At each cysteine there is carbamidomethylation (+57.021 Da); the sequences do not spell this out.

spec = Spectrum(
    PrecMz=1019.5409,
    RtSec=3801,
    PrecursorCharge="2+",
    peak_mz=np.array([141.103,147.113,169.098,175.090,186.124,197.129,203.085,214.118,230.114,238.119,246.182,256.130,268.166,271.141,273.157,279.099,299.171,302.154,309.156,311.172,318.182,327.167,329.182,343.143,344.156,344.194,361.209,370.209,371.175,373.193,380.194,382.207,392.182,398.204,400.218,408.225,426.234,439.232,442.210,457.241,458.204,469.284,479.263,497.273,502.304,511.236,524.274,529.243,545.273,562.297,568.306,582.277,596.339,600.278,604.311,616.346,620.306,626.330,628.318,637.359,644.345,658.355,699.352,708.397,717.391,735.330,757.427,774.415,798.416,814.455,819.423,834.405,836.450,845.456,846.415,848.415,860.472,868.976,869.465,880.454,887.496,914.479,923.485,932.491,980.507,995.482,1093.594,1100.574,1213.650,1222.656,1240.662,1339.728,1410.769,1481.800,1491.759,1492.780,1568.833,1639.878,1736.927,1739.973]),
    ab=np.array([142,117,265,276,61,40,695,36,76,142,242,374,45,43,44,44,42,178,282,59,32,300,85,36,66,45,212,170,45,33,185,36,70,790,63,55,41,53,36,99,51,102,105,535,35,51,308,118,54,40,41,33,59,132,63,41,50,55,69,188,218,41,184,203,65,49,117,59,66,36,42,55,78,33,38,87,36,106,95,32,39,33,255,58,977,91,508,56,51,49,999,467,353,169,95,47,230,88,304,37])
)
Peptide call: MAVPASAAVFLGSQALYDVK (99%)
Formula: C93H148N22O27S
Mass error: +3.3 ppm
Intensity explained: 73%
Cleavages seen: 18 of 19
Protein match: Prohibitin (FUG_LOCUS34979, A0A2H3FK45)
Location: 14-33
Organism: Gibberella zeae
What each peak is:
141.103: internal PA-CO
147.113: y1
169.098: internal PA
175.090: a2
197.129: internal VP
203.085: b2
230.114: internal ASA
238.119: internal PAS-H2O
246.182: y2
256.130: internal PAS
268.166: internal AVP
279.099: internal YD
302.154: b3
318.182: internal AVF
327.167: internal PASA
329.182: internal SAAV
344.156: internal GSQA
361.209: y3
392.182: internal LYD
398.204: internal PASAA
400.218: internal SQAL
497.273: internal PASAAV
524.274: y4
628.318: b7
637.359: y5
699.352: b8
708.397: y6
798.416: b9
819.423: y7-NH3
836.450: y7
868.976: y17++
923.485: y8
980.507: y9
1093.594: y10
1222.656: y11-H2O
1240.662: y11
1339.728: y12
1410.769: y13
1481.800: y14
1568.833: y15
1639.878: y16
1736.927: y17

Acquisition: organism=Fusarium graminearum. Recorded for this sample: extract: stress granule-enriched fraction. For digestion, trypsin was used. Instrument: Q Exactive.